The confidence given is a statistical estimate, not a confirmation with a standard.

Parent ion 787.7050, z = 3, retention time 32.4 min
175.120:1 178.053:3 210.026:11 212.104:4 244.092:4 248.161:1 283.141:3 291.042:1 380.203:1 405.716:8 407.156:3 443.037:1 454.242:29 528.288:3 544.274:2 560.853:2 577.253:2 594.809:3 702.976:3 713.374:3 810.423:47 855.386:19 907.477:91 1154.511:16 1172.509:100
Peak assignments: 175.120 is y(1), 212.104 is internal-PN, 283.141 is internal-PNA, 405.716 is y(8)^2+, 454.242 is y(9)^2+, 528.288 is y(5), 713.374 is y(7), 810.423 is y(8), 855.386 is b(7), 907.477 is y(9), 1172.509 is b(10)
Rank 1: RPIDEEDTTDPNAPPGQGPQAR
How sure: 0.90
Mods: none | Molecular formula: C97H153N31O38 | Calculated monoisotopic mass: 2360.0993 Da | Precursor error: -2.6 ppm | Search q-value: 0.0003 | Species: Chlamydomonas reinhardtii | Neutral mass: 2360.093 Da

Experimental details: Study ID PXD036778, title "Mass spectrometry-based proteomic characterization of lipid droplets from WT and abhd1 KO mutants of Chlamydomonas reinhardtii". Biological source: Chlamydomonas reinhardtii. Sample conditions: material: isolated lipid droplets; treatment: nitrogen starvation; genotype: abhd1-1 knockout. Cleavage enzyme: trypsin. Mass spectrometer used: Q Exactive HF.